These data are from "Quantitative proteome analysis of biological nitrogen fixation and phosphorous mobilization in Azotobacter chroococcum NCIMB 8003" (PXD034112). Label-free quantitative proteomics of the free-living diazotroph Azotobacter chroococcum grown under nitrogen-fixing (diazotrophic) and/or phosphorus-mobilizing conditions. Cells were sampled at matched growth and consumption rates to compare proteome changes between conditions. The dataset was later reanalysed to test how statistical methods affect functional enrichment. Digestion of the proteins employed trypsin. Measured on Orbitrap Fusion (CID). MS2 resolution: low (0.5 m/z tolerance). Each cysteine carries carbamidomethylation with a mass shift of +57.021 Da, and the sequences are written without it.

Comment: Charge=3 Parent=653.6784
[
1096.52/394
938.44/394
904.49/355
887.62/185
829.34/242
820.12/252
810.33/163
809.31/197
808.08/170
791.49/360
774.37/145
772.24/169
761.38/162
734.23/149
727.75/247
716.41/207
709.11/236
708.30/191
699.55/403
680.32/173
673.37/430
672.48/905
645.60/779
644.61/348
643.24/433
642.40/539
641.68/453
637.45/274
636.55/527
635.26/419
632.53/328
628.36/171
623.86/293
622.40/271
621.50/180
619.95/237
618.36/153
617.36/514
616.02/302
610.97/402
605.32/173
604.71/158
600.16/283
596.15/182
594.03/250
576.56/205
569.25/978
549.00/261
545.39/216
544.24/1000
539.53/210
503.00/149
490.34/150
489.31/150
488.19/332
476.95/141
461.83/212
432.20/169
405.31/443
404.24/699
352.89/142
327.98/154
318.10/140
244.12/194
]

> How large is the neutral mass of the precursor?
1958.013 Da. Working: subtract the proton mass 1.00728 from the m/z, then multiply by 3.

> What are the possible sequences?
ESEAKEVTYLHQGIAQR
ID confidence: 99%
Competing matches: none

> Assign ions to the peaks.
244.12 → y4++
544.24 → y5+
672.48 → y6+
809.31 → y7+
461.83 → y8++
594.03 → y10++
772.24 → y13++
610.97 → y16+++
644.61 → b11++
829.34 → b15++
791.49 → y7-H2O+
820.12 → b15-H2O++
318.10 → a3+
708.30 → b12++ or y12++
673.37 → y6+ 13C

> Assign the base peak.
m/z 544.24: y5+, the last 5 residues (GIAQR), charge 1+.